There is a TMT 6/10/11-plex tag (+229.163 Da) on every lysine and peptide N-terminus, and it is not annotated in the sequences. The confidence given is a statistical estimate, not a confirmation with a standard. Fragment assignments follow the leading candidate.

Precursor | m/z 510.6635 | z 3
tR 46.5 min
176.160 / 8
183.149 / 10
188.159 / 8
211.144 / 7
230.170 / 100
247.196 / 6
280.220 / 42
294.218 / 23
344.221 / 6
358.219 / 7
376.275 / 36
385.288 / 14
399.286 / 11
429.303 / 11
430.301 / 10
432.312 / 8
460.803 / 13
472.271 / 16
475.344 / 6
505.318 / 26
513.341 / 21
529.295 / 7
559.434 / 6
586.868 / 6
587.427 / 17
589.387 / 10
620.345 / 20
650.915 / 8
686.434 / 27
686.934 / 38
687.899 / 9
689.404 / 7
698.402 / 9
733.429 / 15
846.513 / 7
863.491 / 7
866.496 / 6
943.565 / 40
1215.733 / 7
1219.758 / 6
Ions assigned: 230.170 [whole tag], 294.218 [b1²⁺], 376.275 [y1], 399.286 [b3²⁺], 505.318 [y2], 513.341 [b5²⁺], 559.434 [a1], 587.427 [b1], 620.345 [y3], 733.429 [y4], 846.513 [y5], 943.565 [y6]
Interpretation: KPLLDEK (99%)
Formula: C62[13C]12H127N12[15N]3O18; Mass error: -7.2 ppm; Explained intensity: 50%; Bonds covered: 6 of 6; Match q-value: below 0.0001

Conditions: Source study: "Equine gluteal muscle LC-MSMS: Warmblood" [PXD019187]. The sample analysed here came from Equus caballus. Conditions of this sample: strain: Warmblood; material: gluteus medius muscle; mixed groups: myofibrillar myopathy and control horses in one TMT10 set; extract: RIPA buffer protein extract, tryptic peptides. The proteins were cleaved with trypsin. Recorded on Q Exactive HF.